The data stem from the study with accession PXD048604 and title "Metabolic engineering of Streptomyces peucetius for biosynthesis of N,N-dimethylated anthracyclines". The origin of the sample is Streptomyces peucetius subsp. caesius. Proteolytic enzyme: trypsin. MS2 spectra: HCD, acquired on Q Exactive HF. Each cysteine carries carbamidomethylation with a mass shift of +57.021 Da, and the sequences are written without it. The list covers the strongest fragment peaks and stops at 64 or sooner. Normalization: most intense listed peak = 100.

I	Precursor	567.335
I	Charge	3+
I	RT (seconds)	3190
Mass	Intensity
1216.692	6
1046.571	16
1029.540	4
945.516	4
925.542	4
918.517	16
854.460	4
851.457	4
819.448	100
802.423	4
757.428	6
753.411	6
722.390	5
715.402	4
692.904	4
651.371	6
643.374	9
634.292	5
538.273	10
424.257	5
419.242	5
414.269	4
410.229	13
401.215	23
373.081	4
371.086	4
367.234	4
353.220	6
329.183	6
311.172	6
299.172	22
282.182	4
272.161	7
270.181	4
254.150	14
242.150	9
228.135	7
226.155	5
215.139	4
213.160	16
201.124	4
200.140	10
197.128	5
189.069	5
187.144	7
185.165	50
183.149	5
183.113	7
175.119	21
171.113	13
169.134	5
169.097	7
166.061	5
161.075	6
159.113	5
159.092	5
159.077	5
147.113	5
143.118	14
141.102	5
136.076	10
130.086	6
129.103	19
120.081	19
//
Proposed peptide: VLGTLGIQVPALHPER (0.99)
Mods: none; Formula: C77H130N22O21; Calculated monoisotopic mass: 1698.9781 Da; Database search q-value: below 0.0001; Observed mass: 1698.983 Da; Residues whose order the peaks leave open: V1-L2, T4-L5, G6-I7, A11-L12, P14-E15
Identified fragments:
141.102,int(PA-CO)
143.118,int(LG-CO)
159.077,int(GT)
169.097,int(PA)
169.134,int(VP-CO)
171.113,int(LG)
175.119,y1
185.165,a2
187.144,int(TL-CO)
197.128,int(VP)
200.140,int(QV-CO)
213.160,b2
215.139,int(TL)
228.135,int(QV)
242.150,int(IQ)
254.150,int(LGT-H2O)
270.181,b3
272.161,int(LGT)
282.182,int(PAL)
299.172,int(GIQ)
329.183,int(GTLG)
353.220,b4-H2O
401.215,y3
410.229,y7(2+)
419.242,int(PALH)
538.273,y4
722.390,y6
802.423,y7-NH3
819.448,y7
918.517,y8
1029.540,y9-NH3
1046.571,y9
1216.692,y11